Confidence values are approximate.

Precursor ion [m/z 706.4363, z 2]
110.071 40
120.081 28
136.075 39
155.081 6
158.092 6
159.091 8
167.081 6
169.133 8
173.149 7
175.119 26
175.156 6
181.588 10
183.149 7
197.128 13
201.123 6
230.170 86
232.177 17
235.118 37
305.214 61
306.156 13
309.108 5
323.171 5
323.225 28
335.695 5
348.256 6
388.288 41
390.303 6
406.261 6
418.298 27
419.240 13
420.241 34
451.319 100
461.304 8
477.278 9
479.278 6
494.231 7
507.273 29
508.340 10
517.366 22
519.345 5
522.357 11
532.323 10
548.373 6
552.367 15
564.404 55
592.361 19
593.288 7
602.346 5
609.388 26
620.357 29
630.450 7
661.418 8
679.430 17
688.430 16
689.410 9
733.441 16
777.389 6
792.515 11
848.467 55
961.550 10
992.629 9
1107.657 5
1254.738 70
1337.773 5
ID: [+304.2071]-DSILDIK[+304.2071]
Probability correct: 0.60
Competing matches: [+304.2071]-DSLIDLK[+304.2071], probability 0.40
These differ only by I and L, which have the same mass.
Observed mass: 1410.858 Da
Annotated peaks under the best match: 305.21: cleaved tag | 420.24: b1 | 451.32: y1 | 479.28: a2 | 507.27: b2 | 564.40: y2 | 592.36: a3 | 602.35: b3-18 | 620.36: b3 | 661.42: y3-18 | 679.43: y3 | 733.44: b4 | 792.52: y4 | 848.47: b5 | 961.55: b6 | 992.63: y6

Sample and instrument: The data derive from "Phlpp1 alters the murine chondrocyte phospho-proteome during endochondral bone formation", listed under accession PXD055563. The sample analysed here came from Mus musculus. The digesting enzyme was trypsin. Which instrument? Orbitrap Fusion Lumos.